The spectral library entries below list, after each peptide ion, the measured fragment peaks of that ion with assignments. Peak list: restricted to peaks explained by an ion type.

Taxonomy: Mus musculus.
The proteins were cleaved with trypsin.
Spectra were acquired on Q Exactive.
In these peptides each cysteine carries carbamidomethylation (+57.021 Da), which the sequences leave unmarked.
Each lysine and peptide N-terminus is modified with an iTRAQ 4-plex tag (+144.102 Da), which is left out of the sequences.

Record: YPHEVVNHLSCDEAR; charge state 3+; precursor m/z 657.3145
102.055 76 E immonium
110.071 999 H immonium
136.076 80 Y immonium
145.109 423 intact tag
158.092 133 y1-NH3
175.119 403 y1
201.123 59 int LS
207.124 205 int PH-CO
223.155 102 int HL-CO
224.114 78 int NH-CO
229.129 76 y2-NH3
235.119 928 int PH
239.114 76 int HE-CO
246.156 526 y2
248.069 56 int SC
249.098 54 int HE-H2O
251.150 101 int HL
252.109 136 int NH
267.109 239 int HE
271.646 260 b3(2+)
276.065 53 int CD
280.177 110 a1
308.173 193 b1
316.114 45 int DEA
336.167 586 b4(2+)
348.166 145 int HEV-H2O
351.177 79 int VNH
357.188 56 y3-H2O
363.097 92 int SCD
364.161 412 int PHE
365.193 51 int NHL
366.176 106 int HEV
375.198 491 y3
385.701 279 b5(2+)
405.107 58 int CDE
435.235 104 b6(2+)
463.230 239 int PHEV
465.246 62 int HEVV
473.198 40 y4-NH3
490.226 81 y4
492.141 53 int SCDE
492.256 42 b7(2+)
514.290 85 a3
542.285 245 b3
562.300 101 int PHEVV
633.230 38 y5-NH3
643.332 64 a4
650.256 138 y5
671.328 341 b4
676.342 135 int PHEVVN
719.278 46 y6-H2O
720.261 52 y6-NH3
737.289 963 y6
770.397 221 b5
850.373 547 y7
869.465 89 b6
983.508 159 b7
987.432 234 y8
1084.449 89 y9-NH3
1101.475 239 y9
1183.510 50 y10-NH3
1200.543 147 y10
1299.610 95 y11
1428.653 86 y12
Est. probability: 99%

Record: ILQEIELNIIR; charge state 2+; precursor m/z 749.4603
145.108 885 intact tag
175.119 777 y1
228.133 98 int LN
230.198 240 a1
242.150 88 int LQ
243.133 160 int EI
258.109 94 int QE
258.193 521 b1
288.202 180 y2
371.276 183 b2
401.286 137 y3
498.304 188 y4-NH3
499.338 193 b3
628.370 148 b4
628.419 264 y5
757.455 304 y6
870.536 407 y7
983.581 124 b7
999.585 478 y8
1109.635 169 y9-H2O
1110.619 198 y9-NH3
1127.642 559 y9
1240.725 999 y10
Est. probability: 99%

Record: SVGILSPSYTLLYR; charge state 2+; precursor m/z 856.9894
136.076 179 Y immonium
145.109 337 intact tag
157.097 30 int VG
158.092 51 y1-NH3
167.081 35 int SP-H2O
173.128 31 int LS-CO
175.119 466 y1
185.092 80 int SP
197.128 50 int TL-H2O
201.123 62 int LS
204.144 122 a1
215.139 36 int TL
232.141 391 b1
303.214 86 a2
321.155 95 y2-NH3
330.144 66 int PSY-H2O
331.210 146 b2
338.182 42 y2
348.155 46 int PSY
388.231 999 b3
434.239 29 y3-NH3
449.203 63 int PSYT
451.267 66 y3
473.320 253 a4
501.315 374 b4
562.287 65 int PSYTL
564.346 28 y4
614.401 105 b5
648.370 30 y5-NH3
665.399 61 y5
675.370 48 int PSYTLL
683.421 66 b6-H2O
701.432 81 b6
828.466 44 y6
847.986 28 p-H2O(2+)
915.491 46 y7
995.527 40 y8-NH3
1012.545 370 y8
1081.570 30 y9-H2O
1099.574 387 y9
1194.644 35 y10-H2O
1212.662 414 y10
1325.734 65 y11
1382.762 239 y12
1481.834 79 y13
Est. probability: 99%

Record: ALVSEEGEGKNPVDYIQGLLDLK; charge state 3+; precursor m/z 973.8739
101.071 76 Q immonium
102.055 74 E immonium
136.076 557 Y immonium
145.109 452 intact tag
188.151 120 a1
216.146 287 b1
226.082 90 int GEG-H2O
244.092 97 int GEG
291.215 999 y1
299.171 73 int IQG
301.237 97 a2
312.156 90 int PVD
329.230 356 b2
400.305 135 a3
404.299 702 y2
428.297 217 b3
462.238 185 int YIQG
515.332 79 b4
519.328 119 y3
632.413 93 y4
701.876 140 b11(2+)
702.377 149 b11(2+) M+1
802.516 135 y6
857.450 127 b14(2+)
986.522 85 b16-H2O(2+)
Est. probability: 99%